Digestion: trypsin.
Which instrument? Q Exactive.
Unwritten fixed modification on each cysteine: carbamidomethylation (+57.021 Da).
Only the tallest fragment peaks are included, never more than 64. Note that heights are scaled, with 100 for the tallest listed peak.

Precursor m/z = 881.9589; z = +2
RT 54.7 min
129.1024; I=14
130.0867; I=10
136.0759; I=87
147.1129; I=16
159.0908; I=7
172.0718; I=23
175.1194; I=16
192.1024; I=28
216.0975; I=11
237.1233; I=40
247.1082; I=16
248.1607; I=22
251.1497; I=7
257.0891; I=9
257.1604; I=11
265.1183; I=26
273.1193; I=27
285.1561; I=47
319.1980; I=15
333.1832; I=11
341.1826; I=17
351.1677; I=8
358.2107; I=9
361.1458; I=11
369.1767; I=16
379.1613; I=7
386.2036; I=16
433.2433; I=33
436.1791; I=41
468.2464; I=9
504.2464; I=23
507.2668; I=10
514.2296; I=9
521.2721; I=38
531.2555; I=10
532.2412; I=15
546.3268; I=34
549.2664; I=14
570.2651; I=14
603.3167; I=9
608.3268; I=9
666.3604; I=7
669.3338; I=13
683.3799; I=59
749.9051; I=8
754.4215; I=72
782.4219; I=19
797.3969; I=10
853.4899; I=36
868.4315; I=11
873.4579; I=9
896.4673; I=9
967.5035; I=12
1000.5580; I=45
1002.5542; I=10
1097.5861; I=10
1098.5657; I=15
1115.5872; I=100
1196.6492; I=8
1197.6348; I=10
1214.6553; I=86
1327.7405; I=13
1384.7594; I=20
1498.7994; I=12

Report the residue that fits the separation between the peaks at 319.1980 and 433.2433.
The residue matching the gap of 114.0453 is asparagine (N), residue mass 114.0429.

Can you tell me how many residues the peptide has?
The peptide is 16 residues long.

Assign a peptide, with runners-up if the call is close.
{"YTNGLVDFVAHLNATK": 0.99}

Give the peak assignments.
| m/z | ion |
|---|---|
| 129.1024 | y1-H2O |
| 130.0867 | y1-NH3 |
| 136.0759 | Y immonium |
| 147.1129 | y1 |
| 172.0718 | int NG |
| 216.0975 | int TN |
| 237.1233 | a2 |
| 247.1082 | b2-H2O |
| 248.1607 | y2 |
| 251.1497 | int HL |
| 265.1183 | b2 |
| 273.1193 | int TNG |
| 285.1561 | int NGL |
| 319.1980 | y3 |
| 351.1677 | a3 |
| 379.1613 | b3 |
| 386.2036 | int TNGL |
| 433.2433 | y4 |
| 436.1791 | b4 |
| 521.2721 | a5 |
| 531.2555 | b5-H2O |
| 532.2412 | b5-NH3 |
| 546.3268 | y5 |
| 549.2664 | b5 |
| 666.3604 | y6-NH3 |
| 683.3799 | y6 |
| 749.9051 | y14++ |
| 754.4215 | y7 |
| 853.4899 | y8 |
| 1000.5580 | y9 |
| 1098.5657 | y10-NH3 |
| 1115.5872 | y10 |
| 1196.6492 | y11-H2O |
| 1197.6348 | y11-NH3 |
| 1214.6553 | y11 |
| 1327.7405 | y12 |
| 1384.7594 | y13 |
| 1498.7994 | y14 |

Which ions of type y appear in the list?
y1, y2, y3, y4, y5, y6, y7, y8, y9, y10, y11, y12, y13 and y14.

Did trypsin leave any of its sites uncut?
No.

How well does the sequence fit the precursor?
Against the calculated m/z of 881.9598, the error is -1.0 ppm.